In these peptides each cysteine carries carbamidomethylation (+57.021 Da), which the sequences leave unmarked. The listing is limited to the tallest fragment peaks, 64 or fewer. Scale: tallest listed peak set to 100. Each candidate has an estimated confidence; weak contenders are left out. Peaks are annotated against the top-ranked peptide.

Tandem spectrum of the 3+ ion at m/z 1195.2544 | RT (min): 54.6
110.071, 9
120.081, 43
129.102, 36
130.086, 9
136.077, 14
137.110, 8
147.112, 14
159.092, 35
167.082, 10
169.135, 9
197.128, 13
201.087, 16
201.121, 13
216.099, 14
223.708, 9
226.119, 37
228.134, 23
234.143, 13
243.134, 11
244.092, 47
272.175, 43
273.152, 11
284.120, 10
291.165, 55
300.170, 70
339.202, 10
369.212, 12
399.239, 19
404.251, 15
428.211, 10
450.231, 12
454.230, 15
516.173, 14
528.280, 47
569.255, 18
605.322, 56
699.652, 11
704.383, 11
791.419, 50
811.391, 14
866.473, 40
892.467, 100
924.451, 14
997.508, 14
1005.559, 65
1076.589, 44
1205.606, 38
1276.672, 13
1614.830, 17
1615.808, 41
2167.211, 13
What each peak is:
m/z 147.112: y1+
m/z 234.143: y2+
m/z 291.165: y3+
m/z 404.251: y4+
m/z 605.322: y6+
m/z 704.383: y7+
m/z 791.419: y8+
m/z 892.467: y9+
m/z 1005.559: y10+
m/z 1076.589: y11+
m/z 1276.672: y13+
m/z 300.170: b2+
m/z 399.239: b3+
m/z 528.280: b4+
m/z 866.473: b7+
m/z 129.102: y1-H2O+
m/z 130.086: y1-NH3+
m/z 273.152: y3-H2O+
m/z 1614.830: y16-H2O+
m/z 1615.808: y16-NH3+
m/z 272.175: a2+
m/z 201.087: internal EA
m/z 201.121: internal SL
m/z 216.099: internal NE-CO
m/z 226.119: internal PQ
m/z 228.134: internal NL
m/z 243.134: internal LE
m/z 244.092: internal NE
m/z 339.202: internal PQI
m/z 428.211: internal EAIN
m/z 454.230: internal VEPQ
m/z 569.255: internal PQIDD
m/z 159.092: immonium W
Proposed peptides:
* WLVEPQIDDPNSNLEEAINEAEAITSVNSLGSK selected as M+1 [good, 90%]
Molecular formula: C154H244N40O58
Calculated mass: 3581.7373 Da
Matched intensity: 79%
Bond coverage: 15 of 32
Taxon: Homo sapiens
Neutral mass: 3582.741 Da (M+1 peak)

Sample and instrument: organism=Homo sapiens. Proteins were proteolysed with trypsin. Fragmentation: HCD.